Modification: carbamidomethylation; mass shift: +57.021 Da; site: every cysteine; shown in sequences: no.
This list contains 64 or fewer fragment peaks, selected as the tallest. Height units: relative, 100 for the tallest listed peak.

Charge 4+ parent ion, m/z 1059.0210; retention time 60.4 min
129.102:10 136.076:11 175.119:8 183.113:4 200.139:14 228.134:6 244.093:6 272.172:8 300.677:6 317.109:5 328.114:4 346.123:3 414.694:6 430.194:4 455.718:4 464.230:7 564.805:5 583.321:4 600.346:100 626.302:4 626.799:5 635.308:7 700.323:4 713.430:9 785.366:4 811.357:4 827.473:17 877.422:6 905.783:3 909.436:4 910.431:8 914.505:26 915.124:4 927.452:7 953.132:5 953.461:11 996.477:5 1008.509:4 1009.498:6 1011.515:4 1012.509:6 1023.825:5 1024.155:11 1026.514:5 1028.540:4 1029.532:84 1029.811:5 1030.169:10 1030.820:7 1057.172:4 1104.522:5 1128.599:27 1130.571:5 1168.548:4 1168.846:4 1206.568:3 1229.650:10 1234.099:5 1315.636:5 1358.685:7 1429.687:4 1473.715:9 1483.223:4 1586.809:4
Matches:
* QVKDNENVVNEYSSELEKHQLYIDETVN[Deamidated]SNIPTNLR [high, 90%]
Molecular formula: C181H286N50O67; Theoretical neutral mass: 4232.0509 Da; Error: +0.9 ppm; Bonds covered: 16 of 35; From protein: Fibrinogen beta chain (FGB, P02675); Residues: 161-196; Protein's organism: Homo sapiens; Observed mass: 4232.055 Da; Order not shown by the fragments: Q1-V2, K3-N7, N10-E11, Y12-Y22, P32-L35
Interpreted peaks:
175.119 y1
600.346 y5
300.677 y5(2+)
713.430 y6
827.473 y7
914.505 y8
1029.532 y9
1128.599 y10
564.805 y10(2+)
1229.650 y11
1358.685 y12
1473.715 y13
1586.809 y14
228.134 b2
414.694 b7(2+)
927.452 b8
464.230 b8(2+)
1026.514 b9
635.308 b11(2+)
583.321 y5-NH3
1011.515 y9-H2O
1012.509 y9-NH3
811.357 b7-NH3
909.436 b8-H2O
910.431 b8-NH3
455.718 b8-NH3(2+)
1008.509 b9-H2O
1009.498 b9-NH3
626.302 b11-H2O(2+)
626.799 b11-NH3(2+)
1234.099 b21-NH3(2+)
1429.687 b24-NH3(2+)
200.139 a2
244.093 int(NE)
317.109 int(N[Deamidated]SN)
328.114 int(DET-H2O)
346.123 int(DET)
430.194 int(N[Deamidated]SNI)
136.076 immonium Y

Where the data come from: Source organism: Homo sapiens. Recorded for this sample: material: ejaculated spermatozoa. Protein cleavage by trypsin. Fragmentation by HCD.